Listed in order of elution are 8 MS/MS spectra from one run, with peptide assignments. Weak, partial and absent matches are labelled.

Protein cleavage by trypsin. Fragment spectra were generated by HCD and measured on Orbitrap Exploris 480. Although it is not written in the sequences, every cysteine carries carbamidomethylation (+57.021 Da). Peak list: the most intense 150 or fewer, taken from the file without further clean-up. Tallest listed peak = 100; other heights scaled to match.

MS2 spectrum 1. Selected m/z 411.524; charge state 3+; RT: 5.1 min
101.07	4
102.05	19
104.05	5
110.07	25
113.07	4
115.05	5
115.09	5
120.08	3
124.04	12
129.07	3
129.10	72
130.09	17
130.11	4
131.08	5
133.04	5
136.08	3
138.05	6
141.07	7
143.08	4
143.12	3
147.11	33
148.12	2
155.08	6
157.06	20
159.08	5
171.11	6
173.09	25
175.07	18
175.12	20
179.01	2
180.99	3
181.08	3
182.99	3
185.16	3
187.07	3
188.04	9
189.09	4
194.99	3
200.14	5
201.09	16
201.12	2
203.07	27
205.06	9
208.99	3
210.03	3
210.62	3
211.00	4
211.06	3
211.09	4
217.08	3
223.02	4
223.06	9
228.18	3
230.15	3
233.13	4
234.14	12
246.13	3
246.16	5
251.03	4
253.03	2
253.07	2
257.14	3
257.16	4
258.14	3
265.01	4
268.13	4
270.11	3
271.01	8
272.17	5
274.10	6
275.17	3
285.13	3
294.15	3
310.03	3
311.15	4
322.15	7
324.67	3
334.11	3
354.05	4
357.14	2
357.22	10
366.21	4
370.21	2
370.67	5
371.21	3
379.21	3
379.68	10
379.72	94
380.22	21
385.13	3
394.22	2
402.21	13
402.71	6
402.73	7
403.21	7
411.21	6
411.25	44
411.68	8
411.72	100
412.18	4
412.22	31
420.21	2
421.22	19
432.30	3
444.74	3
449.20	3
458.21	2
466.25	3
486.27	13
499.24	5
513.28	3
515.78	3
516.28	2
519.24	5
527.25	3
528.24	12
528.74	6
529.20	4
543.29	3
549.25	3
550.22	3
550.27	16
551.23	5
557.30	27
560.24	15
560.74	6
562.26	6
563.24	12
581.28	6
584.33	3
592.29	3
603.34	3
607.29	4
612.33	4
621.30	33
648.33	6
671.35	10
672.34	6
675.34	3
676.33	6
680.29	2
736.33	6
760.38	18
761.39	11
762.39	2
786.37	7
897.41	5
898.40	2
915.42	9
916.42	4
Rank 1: IGM[+15.9949]EN[+0.9840]GTTHQK (probable, 95%)
Modifications: oxidation on M3 and deamidation on N5
Monoisotopic mass: 1231.5503 Da
Peak labels: 129.10 is y1-18 | 147.11 is y1 | 110.07 is immonium H | 102.05 is immonium E | 130.09 is y1-17 | 560.24 is y10^2 | 528.24 is y10-64^2 | 671.35 is y6 | 915.42 is y8 | 786.37 is y7 | 560.74 is y10^2 M+1 | 528.74 is y10-64^2 M+1 | 171.11 is b2 | 104.05 is immonium M | 551.23 is y10-18^2 | 897.41 is y8-18 | 130.11 is y1-18 M+1 | 257.16 is y2-18 | 101.07 is immonium Q | 916.42 is y8 M+1 | 513.28 is y4 | 258.14 is y2-17 | 275.17 is y2 | 143.12 is a2 | 257.14 is y4^2 | 449.20 is y8-18^2 | 458.21 is y8^2 | 148.12 is y1 M+1

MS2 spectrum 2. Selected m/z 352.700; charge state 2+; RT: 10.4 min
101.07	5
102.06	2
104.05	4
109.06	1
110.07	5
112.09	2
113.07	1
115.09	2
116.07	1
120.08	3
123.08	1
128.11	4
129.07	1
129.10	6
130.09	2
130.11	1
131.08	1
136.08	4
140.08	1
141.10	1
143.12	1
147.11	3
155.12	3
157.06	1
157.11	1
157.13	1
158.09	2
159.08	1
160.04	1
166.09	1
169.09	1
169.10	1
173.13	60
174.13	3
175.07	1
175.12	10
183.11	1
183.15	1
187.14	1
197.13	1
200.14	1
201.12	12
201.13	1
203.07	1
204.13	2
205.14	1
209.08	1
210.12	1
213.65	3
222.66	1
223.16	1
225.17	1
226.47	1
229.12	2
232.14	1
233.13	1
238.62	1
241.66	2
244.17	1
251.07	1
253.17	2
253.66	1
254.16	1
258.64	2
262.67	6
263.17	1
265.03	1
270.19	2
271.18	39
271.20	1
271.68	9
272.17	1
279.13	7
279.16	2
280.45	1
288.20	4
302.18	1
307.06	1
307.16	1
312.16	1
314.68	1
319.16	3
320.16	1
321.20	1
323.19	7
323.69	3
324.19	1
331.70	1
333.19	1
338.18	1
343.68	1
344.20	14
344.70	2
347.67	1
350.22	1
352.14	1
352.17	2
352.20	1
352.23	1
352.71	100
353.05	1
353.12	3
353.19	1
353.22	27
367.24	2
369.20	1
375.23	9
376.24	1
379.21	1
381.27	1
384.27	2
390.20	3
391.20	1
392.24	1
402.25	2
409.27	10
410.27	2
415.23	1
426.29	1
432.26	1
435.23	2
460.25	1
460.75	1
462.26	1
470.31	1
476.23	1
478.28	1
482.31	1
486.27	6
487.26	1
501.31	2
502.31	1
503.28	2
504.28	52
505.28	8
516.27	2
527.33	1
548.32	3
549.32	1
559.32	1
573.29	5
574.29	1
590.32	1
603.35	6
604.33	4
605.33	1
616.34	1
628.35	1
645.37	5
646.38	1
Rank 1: VTLADGK at M+1 (probable, 90%)
Modifications: none
Monoisotopic mass: 702.3912 Da
Peak labels: 173.13 is a2 | 201.12 is b2 | 129.10 is y1-18 | 604.33 is y6 | 319.16 is y3 | 174.13 is a2 M+1 | 390.20 is y4 | 147.11 is y1 | 503.28 is y5 | 204.13 is y2 | 130.09 is y1-17 | 605.33 is y6 M+1 | 183.11 is b2-18 | 352.20 is precursor^2 | 391.20 is y4 M+1 | 320.16 is y3 M+1 | 130.11 is y1-18 M+1

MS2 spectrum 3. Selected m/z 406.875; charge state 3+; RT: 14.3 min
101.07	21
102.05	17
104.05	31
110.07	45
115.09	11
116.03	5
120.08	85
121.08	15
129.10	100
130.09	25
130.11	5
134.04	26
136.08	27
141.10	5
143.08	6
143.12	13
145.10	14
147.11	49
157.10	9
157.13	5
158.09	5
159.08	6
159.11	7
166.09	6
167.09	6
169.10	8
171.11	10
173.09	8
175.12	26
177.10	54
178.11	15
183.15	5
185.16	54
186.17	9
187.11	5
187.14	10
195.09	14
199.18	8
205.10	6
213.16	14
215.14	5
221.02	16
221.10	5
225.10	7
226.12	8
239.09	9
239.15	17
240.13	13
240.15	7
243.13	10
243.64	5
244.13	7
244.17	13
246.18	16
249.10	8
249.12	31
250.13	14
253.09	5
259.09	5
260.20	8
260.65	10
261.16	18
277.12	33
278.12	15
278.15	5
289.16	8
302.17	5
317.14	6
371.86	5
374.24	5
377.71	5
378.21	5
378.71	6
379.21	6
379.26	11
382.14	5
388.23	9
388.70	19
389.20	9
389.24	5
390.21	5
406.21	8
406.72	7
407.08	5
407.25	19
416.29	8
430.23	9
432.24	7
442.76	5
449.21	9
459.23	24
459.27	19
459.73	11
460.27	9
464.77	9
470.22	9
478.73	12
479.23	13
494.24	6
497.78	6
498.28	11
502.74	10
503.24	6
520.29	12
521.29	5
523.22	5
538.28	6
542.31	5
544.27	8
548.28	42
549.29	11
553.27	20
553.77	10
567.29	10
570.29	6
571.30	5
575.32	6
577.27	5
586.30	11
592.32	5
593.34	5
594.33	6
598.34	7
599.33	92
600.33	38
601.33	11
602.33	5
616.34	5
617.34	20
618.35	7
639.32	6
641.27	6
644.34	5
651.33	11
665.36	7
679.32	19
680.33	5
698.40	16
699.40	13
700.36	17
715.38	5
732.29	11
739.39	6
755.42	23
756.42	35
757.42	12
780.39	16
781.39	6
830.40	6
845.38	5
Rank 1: ITSHDAGYINK (confident, 99%)
Modifications: none
Monoisotopic mass: 1217.6041 Da
Specificity: one end was not made by the enzyme
Peak labels: 129.10 is y1-18 | 147.11 is y1 | 110.07 is immonium H | 136.08 is immonium Y | 130.09 is y1-17 | 459.23 is y8^2 | 553.27 is y10^2 | 261.16 is y2 | 780.39 is y7 | 459.73 is y8^2 M+1 | 187.14 is a2 | 502.74 is y9^2 | 553.77 is y10^2 M+1 | 244.13 is y2-17 | 665.36 is y6 | 594.33 is y5 | 494.24 is y9-17^2 | 781.39 is y7 M+1 | 503.24 is y9^2 M+1 | 130.11 is y1-18 M+1 | 215.14 is b2 | 374.24 is y3 | 845.38 is b8

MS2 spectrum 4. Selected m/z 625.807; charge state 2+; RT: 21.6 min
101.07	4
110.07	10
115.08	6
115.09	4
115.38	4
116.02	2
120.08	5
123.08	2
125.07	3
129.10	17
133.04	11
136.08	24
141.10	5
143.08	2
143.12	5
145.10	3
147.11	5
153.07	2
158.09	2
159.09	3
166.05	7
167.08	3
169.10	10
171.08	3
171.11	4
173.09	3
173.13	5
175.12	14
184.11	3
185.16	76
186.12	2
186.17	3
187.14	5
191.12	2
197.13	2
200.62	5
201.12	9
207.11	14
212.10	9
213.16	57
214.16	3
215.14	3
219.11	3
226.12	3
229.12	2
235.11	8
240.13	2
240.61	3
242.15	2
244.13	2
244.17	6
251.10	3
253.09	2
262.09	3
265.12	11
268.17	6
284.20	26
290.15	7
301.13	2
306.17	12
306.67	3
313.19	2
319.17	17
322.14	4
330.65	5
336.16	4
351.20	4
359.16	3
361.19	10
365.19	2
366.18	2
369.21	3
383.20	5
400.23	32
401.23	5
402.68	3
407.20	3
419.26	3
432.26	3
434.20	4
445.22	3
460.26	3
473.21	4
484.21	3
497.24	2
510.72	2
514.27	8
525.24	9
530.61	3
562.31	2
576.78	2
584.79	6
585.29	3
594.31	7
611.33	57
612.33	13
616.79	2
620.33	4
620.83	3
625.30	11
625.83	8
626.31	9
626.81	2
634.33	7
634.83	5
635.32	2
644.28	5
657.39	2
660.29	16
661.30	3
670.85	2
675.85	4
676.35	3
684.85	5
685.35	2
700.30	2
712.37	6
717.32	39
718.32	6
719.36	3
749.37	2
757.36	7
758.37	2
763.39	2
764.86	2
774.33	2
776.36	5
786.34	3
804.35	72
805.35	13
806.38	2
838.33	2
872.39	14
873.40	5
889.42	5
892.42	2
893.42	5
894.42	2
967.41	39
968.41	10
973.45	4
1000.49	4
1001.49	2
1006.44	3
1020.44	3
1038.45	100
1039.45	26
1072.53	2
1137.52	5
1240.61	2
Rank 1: LVAYSGPEN[+0.9840]GSR (confident, 99%)
Modifications: deamidation on N9
Monoisotopic mass: 1249.5939 Da
Peak labels: 1038.45 is y10 | 185.16 is a2 | 804.35 is y8 | 213.16 is b2 | 717.32 is y7 | 967.41 is y9 | 1039.45 is y10 M+1 | 284.20 is b3 | 136.08 is immonium Y | 319.17 is y3 | 660.29 is y6 | 207.11 is int. AY-28 | 175.12 is y1 | 805.35 is y8 M+1 | 968.41 is y9 M+1 | 235.11 is int. AY | 718.32 is y7 M+1 | 143.12 is int. VA-28 | 330.65 is y6^2 | 1137.52 is y11 | 434.20 is y4 | 171.11 is int. VA | 322.14 is y6-17^2 | 186.17 is a2 M+1 | 661.30 is y6 M+1 | 1020.44 is y10-18 | 484.21 is y9^2 | 786.34 is y8-18 | 402.68 is y8^2 | 214.16 is b2 M+1 | 359.16 is y7^2 | 251.10 is int. YS | 510.72 is y10-18^2 | 158.09 is y1-17

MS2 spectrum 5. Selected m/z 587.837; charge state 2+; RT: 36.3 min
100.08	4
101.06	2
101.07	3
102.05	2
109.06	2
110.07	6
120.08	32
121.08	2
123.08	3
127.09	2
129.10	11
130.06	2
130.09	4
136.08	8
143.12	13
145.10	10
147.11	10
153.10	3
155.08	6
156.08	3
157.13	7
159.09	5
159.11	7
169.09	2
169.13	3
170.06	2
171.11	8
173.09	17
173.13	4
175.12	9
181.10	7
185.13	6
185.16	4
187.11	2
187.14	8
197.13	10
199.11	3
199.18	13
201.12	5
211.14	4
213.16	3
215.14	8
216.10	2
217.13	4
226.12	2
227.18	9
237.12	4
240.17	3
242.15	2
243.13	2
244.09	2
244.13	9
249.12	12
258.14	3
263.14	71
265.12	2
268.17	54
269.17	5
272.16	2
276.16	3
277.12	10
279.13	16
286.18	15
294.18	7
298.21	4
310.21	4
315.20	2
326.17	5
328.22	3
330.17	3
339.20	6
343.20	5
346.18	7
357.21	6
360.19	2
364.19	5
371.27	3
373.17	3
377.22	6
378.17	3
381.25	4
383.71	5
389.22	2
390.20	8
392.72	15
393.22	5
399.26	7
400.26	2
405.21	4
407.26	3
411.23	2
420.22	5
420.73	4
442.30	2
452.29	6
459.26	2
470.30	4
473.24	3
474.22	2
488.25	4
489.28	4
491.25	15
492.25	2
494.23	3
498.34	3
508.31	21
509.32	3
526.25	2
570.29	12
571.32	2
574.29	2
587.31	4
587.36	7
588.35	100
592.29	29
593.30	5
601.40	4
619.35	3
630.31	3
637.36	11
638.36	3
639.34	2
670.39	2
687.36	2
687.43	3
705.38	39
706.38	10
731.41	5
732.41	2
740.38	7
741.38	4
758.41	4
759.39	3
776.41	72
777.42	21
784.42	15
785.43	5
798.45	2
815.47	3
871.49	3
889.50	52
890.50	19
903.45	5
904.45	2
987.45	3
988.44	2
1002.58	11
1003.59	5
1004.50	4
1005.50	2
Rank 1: ATILALTTNEK (confident, 99%)
Modifications: none
Monoisotopic mass: 1173.6605 Da
Specificity: one end was not made by the enzyme
Peak labels: 776.41 is y7 | 268.17 is b3-18 | 889.50 is y8 | 705.38 is y6 | 592.29 is y5 | 777.42 is y7 M+1 | 890.50 is y8 M+1 | 173.09 is b2 | 491.25 is y4 | 286.18 is b3 | 199.18 is int. IL-28 | 1002.58 is y9 | 129.10 is y1-18 | 145.10 is a2 | 147.11 is y1 | 197.13 is int. TI-18 | 706.38 is y6 M+1 | 227.18 is int. IL | 390.20 is y3 | 187.14 is int. TI-28 | 215.14 is int. TI | 399.26 is b4 | 157.13 is int. LA-28 | 155.08 is b2-18 | 185.13 is int. LA | 452.29 is b5-18 | 593.30 is y5 M+1 | 269.17 is b3-18 M+1 | 1003.59 is y9 M+1 | 130.09 is y1-17 | 470.30 is b5 | 298.21 is int. ILA | 758.41 is y7-18 | 310.21 is int. TIL-18 | 381.25 is b4-18 | 871.49 is y8-18 | 373.17 is y3-17 | 371.27 is a4 | 328.22 is int. TIL | 473.24 is y4-18 | 276.16 is y2 | 759.39 is y7-17 | 258.14 is y2-18 | 102.05 is immonium E | 492.25 is y4 M+1 | 474.22 is y4-17 | 442.30 is a5 | 244.09 is int. NE | 574.29 is y5-18 | 216.10 is int. TN | 687.36 is y6-18 | 400.26 is b4 M+1

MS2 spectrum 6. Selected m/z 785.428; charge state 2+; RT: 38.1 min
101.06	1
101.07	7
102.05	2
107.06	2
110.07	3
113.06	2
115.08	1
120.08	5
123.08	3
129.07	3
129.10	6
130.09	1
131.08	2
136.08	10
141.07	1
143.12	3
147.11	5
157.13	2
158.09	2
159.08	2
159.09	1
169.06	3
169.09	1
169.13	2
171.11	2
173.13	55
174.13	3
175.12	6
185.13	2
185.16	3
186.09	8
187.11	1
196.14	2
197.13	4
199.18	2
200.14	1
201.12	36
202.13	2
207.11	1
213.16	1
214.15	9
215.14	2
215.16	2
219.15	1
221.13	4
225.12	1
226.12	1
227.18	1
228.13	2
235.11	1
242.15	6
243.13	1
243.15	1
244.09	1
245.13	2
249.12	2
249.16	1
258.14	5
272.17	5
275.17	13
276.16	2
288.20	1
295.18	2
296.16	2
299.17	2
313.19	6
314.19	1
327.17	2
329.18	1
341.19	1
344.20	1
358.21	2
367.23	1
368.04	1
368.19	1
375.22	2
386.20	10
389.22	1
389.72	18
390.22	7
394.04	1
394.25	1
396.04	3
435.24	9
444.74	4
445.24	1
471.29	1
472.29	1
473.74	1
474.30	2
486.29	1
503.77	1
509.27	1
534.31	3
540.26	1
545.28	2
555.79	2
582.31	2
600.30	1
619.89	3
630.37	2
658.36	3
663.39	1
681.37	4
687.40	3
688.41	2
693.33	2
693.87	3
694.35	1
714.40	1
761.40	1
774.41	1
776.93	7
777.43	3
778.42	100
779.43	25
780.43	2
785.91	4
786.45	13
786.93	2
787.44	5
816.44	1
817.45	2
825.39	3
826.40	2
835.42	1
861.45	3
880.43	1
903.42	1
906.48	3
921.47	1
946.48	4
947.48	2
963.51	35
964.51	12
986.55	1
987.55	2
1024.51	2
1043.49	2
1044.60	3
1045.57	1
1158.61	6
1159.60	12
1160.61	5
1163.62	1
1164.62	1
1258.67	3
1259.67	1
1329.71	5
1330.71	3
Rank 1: QIAVN[+0.9840]GGLEGGVVVEK (possible, 50%)
Peak labels: 214.15 is a2 | 101.07 is a1 | 313.19 is b3 | 242.15 is b2 | 1158.61 is y12 | 129.10 is y1-18 | 258.14 is y2-18 | 147.11 is y1 | 687.40 is y7 | 688.41 is y7 M+1 | 296.16 is b3-17 | 295.18 is b3-18 | 474.30 is y4 | 215.16 is a2 M+1 | 276.16 is y2 | 102.05 is immonium E | 375.22 is y3 | 314.19 is b3 M+1 | 130.09 is y1-17 | 509.27 is b5-18 | 816.44 is y8 | 243.15 is b2 M+1 | 225.12 is b2-17 | 986.55 is y10 | 394.25 is b4-18

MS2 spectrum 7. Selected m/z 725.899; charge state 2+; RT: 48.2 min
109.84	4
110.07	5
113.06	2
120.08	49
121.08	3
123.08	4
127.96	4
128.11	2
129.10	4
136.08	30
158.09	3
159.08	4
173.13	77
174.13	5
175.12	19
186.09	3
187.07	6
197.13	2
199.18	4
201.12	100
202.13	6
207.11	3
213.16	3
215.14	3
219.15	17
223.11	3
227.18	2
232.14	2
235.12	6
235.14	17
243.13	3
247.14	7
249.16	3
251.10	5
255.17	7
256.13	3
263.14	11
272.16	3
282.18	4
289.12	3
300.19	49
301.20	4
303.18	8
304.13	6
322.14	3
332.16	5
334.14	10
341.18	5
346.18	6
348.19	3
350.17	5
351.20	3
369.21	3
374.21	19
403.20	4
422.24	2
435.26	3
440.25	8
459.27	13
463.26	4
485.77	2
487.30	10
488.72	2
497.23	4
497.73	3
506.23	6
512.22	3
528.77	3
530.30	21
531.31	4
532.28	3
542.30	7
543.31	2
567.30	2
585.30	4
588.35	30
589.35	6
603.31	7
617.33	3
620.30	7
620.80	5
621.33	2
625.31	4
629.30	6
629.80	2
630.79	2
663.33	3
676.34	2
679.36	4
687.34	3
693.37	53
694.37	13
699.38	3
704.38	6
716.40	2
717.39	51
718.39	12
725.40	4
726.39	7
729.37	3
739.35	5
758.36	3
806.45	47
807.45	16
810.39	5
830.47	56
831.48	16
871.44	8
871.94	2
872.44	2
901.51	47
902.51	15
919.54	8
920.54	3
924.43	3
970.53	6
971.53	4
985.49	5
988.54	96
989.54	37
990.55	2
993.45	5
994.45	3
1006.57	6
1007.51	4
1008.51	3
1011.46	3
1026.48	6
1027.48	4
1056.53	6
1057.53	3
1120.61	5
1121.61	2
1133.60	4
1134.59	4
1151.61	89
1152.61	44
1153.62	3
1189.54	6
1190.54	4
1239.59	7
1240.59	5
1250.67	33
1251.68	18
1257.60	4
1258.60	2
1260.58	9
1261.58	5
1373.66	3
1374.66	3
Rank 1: SIVYSALETLAQR (confident, 99%)
Modifications: none
Monoisotopic mass: 1449.7827 Da
Specificity: one end was not made by the enzyme
Peak labels: 201.12 is b2 | 988.54 is y9 | 1151.61 is y10 | 173.13 is a2 | 830.47 is y7 | 717.39 is y6 | 300.19 is b3 | 901.51 is y8 | 1152.61 is y10 M+1 | 989.54 is y9 M+1 | 1250.67 is y11 | 136.08 is immonium Y | 588.35 is y5 | 374.21 is y3 | 175.12 is y1 | 1251.68 is y11 M+1 | 235.14 is int. VY-28 | 831.48 is y7 M+1 | 902.51 is y8 M+1 | 718.39 is y6 M+1 | 263.14 is int. VY | 487.30 is y4 | 303.18 is y2 | 603.31 is b6-18 | 970.53 is y9-18 | 202.13 is b2 M+1 | 304.13 is int. YSA-18 | 589.35 is y5 M+1 | 332.16 is int. VYS-18 | 350.17 is int. VYS | 251.10 is int. YS | 174.13 is a2 M+1 | 301.20 is b3 M+1 | 1133.60 is y10-18 | 463.26 is b4 | 1134.59 is y10-18 M+1 | 971.53 is y9-18 M+1 | 159.08 is int. SA | 282.18 is b3-18 | 215.14 is int. TL | 435.26 is a4 | 699.38 is y6-18 | 223.11 is int. YS-28 | 243.13 is int. LE | 322.14 is int. YSA | 272.16 is int. SAL | 213.16 is int. IV | 158.09 is y1-17 | 532.28 is b5-18 | 617.33 is y11-17^2 | 1153.62 is y10 M+2 | 990.55 is y9 M+2 | 485.77 is y9-18^2 | 567.30 is y10-18^2 | 716.40 is b7-18 | 197.13 is int. TL-18

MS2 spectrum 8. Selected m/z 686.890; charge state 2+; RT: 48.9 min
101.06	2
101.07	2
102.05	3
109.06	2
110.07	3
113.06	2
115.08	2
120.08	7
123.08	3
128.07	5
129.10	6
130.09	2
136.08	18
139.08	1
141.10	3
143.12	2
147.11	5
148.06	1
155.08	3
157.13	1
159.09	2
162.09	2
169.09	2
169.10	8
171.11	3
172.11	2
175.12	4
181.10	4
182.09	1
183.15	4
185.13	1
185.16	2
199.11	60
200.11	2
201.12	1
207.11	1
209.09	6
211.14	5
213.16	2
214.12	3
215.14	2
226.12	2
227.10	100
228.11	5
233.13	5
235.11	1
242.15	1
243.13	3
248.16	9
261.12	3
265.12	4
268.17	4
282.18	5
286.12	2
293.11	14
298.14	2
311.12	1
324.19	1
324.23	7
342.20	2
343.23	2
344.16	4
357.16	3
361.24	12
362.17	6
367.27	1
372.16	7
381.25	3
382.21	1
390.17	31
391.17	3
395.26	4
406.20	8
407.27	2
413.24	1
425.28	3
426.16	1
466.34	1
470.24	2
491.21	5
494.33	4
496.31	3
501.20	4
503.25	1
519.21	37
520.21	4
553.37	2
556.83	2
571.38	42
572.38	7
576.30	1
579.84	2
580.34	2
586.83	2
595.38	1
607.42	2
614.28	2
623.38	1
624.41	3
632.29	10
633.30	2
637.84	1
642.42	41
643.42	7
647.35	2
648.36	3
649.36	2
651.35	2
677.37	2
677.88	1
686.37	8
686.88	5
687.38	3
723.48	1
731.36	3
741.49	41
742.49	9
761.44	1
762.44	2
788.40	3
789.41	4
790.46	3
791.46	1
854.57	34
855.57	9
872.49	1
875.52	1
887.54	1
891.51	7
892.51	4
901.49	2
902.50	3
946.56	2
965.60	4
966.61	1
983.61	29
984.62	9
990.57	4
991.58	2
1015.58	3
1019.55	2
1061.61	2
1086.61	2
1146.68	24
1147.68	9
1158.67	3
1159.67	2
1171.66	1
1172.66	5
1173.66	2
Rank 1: [+26.0157]-EAYELVAPILTK (probable, 85%)
Modifications: an acetaldehyde adduct on the N-terminus
Monoisotopic mass: 1371.7650 Da
Peak labels: 227.10 is b2 | 199.11 is a2 | 571.38 is y5 | 741.49 is y7 | 642.42 is y6 | 519.21 is b4 | 854.57 is y8 | 390.17 is b3 | 983.61 is y9 | 1146.68 is y10 | 136.08 is immonium Y | 293.11 is int. YE | 361.24 is y3 | 632.29 is b5 | 1147.68 is y10 M+1 | 855.57 is y8 M+1 | 742.49 is y7 M+1 | 248.16 is y2 | 984.62 is y9 M+1 | 169.10 is int. AP | 406.20 is int. YEL | 572.38 is y5 M+1 | 643.42 is y6 M+1 | 324.23 is int. PIL | 372.16 is b3-18 | 362.17 is a3 | 209.09 is b2-18 | 129.10 is y1-18 | 128.07 is a1 | 211.14 is int. PI | 147.11 is y1 | 282.18 is int. API | 491.21 is a4 | 228.11 is b2 M+1 | 520.21 is b4 M+1 | 501.20 is b4-18 | 183.15 is int. PI-28 | 268.17 is int. VAP | 965.60 is y9-18 | 265.12 is int. YE-28 | 395.26 is int. APIL | 391.17 is b3 M+1 | 425.28 is int. PILT | 381.25 is int. LVAP | 171.11 is int. VA | 731.36 is b6 | 102.05 is immonium E | 141.10 is int. AP-28 | 243.13 is int. EL | 624.41 is y6-18 | 215.14 is int. LT | 633.30 is b5 M+1 | 553.37 is y5-18 | 130.09 is y1-17 | 200.11 is a2 M+1 | 614.28 is b5-18 | 213.16 is int. LV | 185.16 is int. LV-28 | 143.12 is int. VA-28 | 342.20 is int. ELV | 343.23 is y3-18 | 324.19 is int. ELV-18 | 235.11 is int. AY | 723.48 is y7-18 | 413.24 is int. ELVA | 966.61 is y9-18 M+1 | 207.11 is int. AY-28